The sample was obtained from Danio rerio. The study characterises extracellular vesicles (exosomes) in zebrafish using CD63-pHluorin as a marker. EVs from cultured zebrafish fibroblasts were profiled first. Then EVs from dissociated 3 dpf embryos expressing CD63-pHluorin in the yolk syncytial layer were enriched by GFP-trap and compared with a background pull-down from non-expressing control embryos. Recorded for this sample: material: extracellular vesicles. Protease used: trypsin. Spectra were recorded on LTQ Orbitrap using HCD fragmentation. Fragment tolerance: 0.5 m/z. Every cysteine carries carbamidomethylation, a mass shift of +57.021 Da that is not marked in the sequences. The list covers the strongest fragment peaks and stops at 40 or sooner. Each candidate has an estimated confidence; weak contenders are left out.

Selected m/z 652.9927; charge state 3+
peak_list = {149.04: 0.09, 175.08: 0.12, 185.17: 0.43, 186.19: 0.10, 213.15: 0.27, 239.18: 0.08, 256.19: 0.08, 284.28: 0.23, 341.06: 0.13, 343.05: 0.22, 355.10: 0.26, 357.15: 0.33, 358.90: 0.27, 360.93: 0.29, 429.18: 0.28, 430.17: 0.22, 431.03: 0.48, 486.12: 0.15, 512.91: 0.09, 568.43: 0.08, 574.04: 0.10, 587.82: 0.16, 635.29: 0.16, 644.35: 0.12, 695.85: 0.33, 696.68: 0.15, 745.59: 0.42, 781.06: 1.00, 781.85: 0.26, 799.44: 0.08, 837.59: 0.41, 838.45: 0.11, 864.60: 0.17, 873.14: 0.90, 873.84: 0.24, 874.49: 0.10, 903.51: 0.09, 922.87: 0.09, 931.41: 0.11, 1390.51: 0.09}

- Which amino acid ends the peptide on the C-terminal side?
  It is arginine (R).

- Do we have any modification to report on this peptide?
  No, none to report.

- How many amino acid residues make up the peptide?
  The peptide is 18 residues long.

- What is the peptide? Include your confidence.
    LVAIAVTDDKDQSDHSSR (99%)

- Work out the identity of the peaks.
  m/z 781.06: y14²⁺
m/z 873.14: y16²⁺
m/z 185.17: a2
m/z 745.59: y13²⁺
m/z 837.59: y15²⁺
m/z 695.85: y12²⁺
m/z 213.15: b2
m/z 284.28: b3 or b6²⁺
m/z 587.82: y10²⁺
m/z 635.29: b12²⁺
m/z 486.12: y4
m/z 175.08: y1
m/z 931.41: y8
m/z 1390.51: y12
m/z 922.87: y17²⁺
m/z 256.19: a3
m/z 799.44: y7-NH3